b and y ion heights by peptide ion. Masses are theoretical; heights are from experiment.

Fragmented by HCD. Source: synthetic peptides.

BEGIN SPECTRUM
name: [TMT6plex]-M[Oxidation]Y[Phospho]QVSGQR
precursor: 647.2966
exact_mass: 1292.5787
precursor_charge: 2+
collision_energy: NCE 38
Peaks
175.119:100 y(1)
303.178:13 y(2)
360.199:32 y(3)
377.206:7 b(1)
447.231:27 y(4)
546.299:9 y(5)
620.235:5 b(2)
674.358:8 y(6)
748.294:10 b(3)
847.362:7 b(4)
917.388:21 y(7)
END SPECTRUM

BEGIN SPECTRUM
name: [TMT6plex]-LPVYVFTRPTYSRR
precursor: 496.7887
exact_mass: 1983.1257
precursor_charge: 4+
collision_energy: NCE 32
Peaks
175.119:24 y(1)
343.254:74 b(1)
390.212:3 y(6)++
395.216:9 y(9)+++
418.252:2 y(3)
428.239:20 y(10)+++
440.307:6 b(2)
468.262:2 y(7)++
482.593:28 y(11)+++
518.786:21 y(8)++
539.375:100 b(3)
547.967:16 y(13)+++
592.320:97 y(9)++
603.366:2 b(8)++
604.012:9 b(13)+++
641.854:67 y(10)++
702.439:48 b(4)
723.386:43 y(11)++
772.920:2 y(12)++
779.416:2 y(6)
801.507:5 b(5)
821.447:4 y(13)++
END SPECTRUM

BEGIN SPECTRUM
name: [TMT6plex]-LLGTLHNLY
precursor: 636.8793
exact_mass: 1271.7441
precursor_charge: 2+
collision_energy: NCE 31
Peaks
343.254:2 b(1)
432.779:41 b(6)++
456.338:2 b(2)
489.800:100 b(7)++
513.360:2 b(3)
546.267:3 y(4)
546.342:24 b(8)++
614.407:16 b(4)
727.492:43 b(5)
864.550:8 b(6)
END SPECTRUM

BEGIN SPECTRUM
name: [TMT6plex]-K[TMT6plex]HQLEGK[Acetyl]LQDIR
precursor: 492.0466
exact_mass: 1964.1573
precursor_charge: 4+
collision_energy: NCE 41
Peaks
175.119:26 y(1)
242.167:1 b(2)+++
284.853:4 b(3)+++
288.203:100 y(2)
294.218:8 b(1)++
362.747:30 b(2)++
403.230:13 y(3)
426.776:50 b(3)++
483.318:17 b(4)++
531.289:22 y(4)
547.840:22 b(5)++
576.351:20 b(6)++
587.428:8 b(1)
644.373:15 y(5)
661.403:7 b(7)++
724.487:3 b(2)
852.546:2 b(3)
871.500:5 y(7)
1000.542:1 y(8)
1094.672:1 b(5)
1151.694:1 b(6)
END SPECTRUM

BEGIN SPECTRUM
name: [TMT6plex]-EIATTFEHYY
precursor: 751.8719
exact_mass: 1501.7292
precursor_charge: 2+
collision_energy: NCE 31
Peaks
345.145:8 y(2)
359.213:6 b(1)
472.297:7 b(2)
482.203:15 y(3)
543.334:9 b(3)
579.803:91 b(8)++
611.246:2 y(4)
644.382:12 b(4)
661.335:19 b(9)++
745.429:28 b(5)
758.314:1 y(5)
892.498:20 b(6)
1021.540:100 b(7)
1158.599:4 b(8)
END SPECTRUM

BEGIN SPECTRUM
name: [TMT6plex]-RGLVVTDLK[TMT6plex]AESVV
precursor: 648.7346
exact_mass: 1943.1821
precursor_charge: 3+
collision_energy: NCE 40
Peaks
118.086:13 y(1)
217.155:11 y(2)
222.150:4 b(2)++
278.692:9 b(3)++
328.226:17 b(4)++
377.760:21 b(5)++
386.271:12 b(1)
428.284:13 b(6)++
485.798:100 b(7)++
542.340:9 b(8)++
556.377:7 b(3)
645.379:4 y(10)++
655.445:18 b(4)
720.969:30 b(9)++
754.514:5 b(5)
756.487:25 b(10)++
821.009:26 b(11)++
861.524:7 y(6)
864.525:13 b(12)++
970.588:31 b(7)
974.608:4 y(7)
1083.672:6 b(8)
END SPECTRUM

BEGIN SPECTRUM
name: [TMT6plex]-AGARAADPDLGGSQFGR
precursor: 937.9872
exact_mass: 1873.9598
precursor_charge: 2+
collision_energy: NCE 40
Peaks
175.119:18 y(1)
232.140:5 y(2)
301.207:9 b(1)
358.229:5 b(2)
379.209:4 y(3)
429.266:6 b(3)
507.267:2 y(4)
527.778:8 b(9)++
585.367:8 b(4)
594.299:2 y(5)
612.830:1 b(11)++
641.341:2 b(12)++
651.321:3 y(6)
656.404:2 b(5)
684.857:2 b(13)++
708.342:4 y(7)
727.441:7 b(6)
748.886:2 b(14)++
821.426:64 y(8)
822.421:17 b(15)++
842.468:100 b(7)
936.453:2 y(9)
1033.506:93 y(10)
1054.548:13 b(9)
1219.570:1 y(12)
1290.607:2 y(13)
END SPECTRUM

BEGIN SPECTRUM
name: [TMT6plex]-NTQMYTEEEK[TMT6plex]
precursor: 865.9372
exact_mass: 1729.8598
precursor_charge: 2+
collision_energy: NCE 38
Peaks
344.213:84 b(1)
376.276:92 y(1)
445.261:62 b(2)
505.318:55 y(2)
573.319:100 b(3)
634.361:54 y(3)
704.360:79 b(4)
763.404:35 y(4)
864.451:51 y(5)
867.423:47 b(5)
968.471:23 b(6)
1027.515:40 y(6)
1097.513:25 b(7)
1158.555:33 y(7)
1226.556:20 b(8)
1286.614:7 y(8)
1355.599:9 b(9)
1387.661:11 y(9)
END SPECTRUM

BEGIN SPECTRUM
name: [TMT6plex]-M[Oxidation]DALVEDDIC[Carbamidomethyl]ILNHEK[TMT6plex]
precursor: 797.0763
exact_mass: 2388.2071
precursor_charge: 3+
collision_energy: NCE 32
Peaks
321.692:43 y(3)++
376.276:60 y(1)
377.206:3 b(1)
378.714:30 y(4)++
435.256:27 y(5)++
491.798:17 y(6)++
492.233:10 b(2)
505.318:87 y(2)
563.270:13 b(3)
571.813:23 y(7)++
628.355:27 y(8)++
642.377:80 y(3)
676.354:43 b(4)
685.869:10 y(9)++
743.382:7 y(10)++
756.420:100 y(4)
775.422:67 b(5)
807.903:7 y(11)++
857.438:3 y(12)++
869.504:70 y(5)
904.465:17 b(6)
913.980:3 y(13)++
942.955:3 b(14)++
949.498:7 y(14)++
982.588:23 y(6)
1007.012:7 y(15)++
1007.477:7 b(15)++
1019.492:10 b(7)
1134.519:60 b(8)
1142.619:23 y(7)
1247.603:23 b(9)
1407.633:13 b(10)
1520.717:3 b(11)
END SPECTRUM

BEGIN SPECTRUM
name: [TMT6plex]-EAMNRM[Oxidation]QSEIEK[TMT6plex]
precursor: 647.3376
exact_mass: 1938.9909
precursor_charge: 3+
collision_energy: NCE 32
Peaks
359.213:44 b(1)
376.276:81 y(1)
416.221:56 b(5)++
430.250:19 b(2)
489.739:19 b(6)++
505.318:100 y(2)
553.768:12 b(7)++
561.290:31 b(3)
618.402:100 y(3)
633.340:12 y(8)++
661.805:56 b(9)++
675.333:25 b(4)
747.445:50 y(4)
755.881:6 y(10)++
782.868:38 b(11)++
791.400:44 y(11)++
831.434:6 b(5)
834.477:62 y(5)
962.536:25 y(6)
1109.571:6 y(7)
END SPECTRUM

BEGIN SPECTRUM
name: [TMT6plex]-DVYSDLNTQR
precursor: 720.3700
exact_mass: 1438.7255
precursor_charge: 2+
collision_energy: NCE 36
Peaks
175.119:38 y(1)
303.178:8 y(2)
345.197:72 b(1)
404.225:6 y(3)
444.266:37 b(2)
518.268:7 y(4)
607.329:25 b(3)
631.352:91 y(5)
694.361:13 b(4)
746.379:6 y(6)
809.388:100 b(5)
833.411:12 y(7)
922.472:21 b(6)
996.474:20 y(8)
1036.515:17 b(7)
1095.543:33 y(9)
1137.562:4 b(8)
1265.621:7 b(9)
END SPECTRUM

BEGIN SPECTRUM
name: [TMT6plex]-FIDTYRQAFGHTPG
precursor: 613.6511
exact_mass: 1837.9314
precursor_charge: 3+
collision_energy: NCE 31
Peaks
173.092:100 y(2)
274.140:13 y(3)
377.239:3 b(1)
490.323:2 b(2)
513.284:29 b(6)++
577.314:1 b(7)++
605.350:22 b(3)
612.832:3 b(8)++
617.802:1 y(11)++
686.367:8 b(9)++
706.397:3 b(4)
714.877:48 b(10)++
783.407:40 b(11)++
833.931:27 b(12)++
END SPECTRUM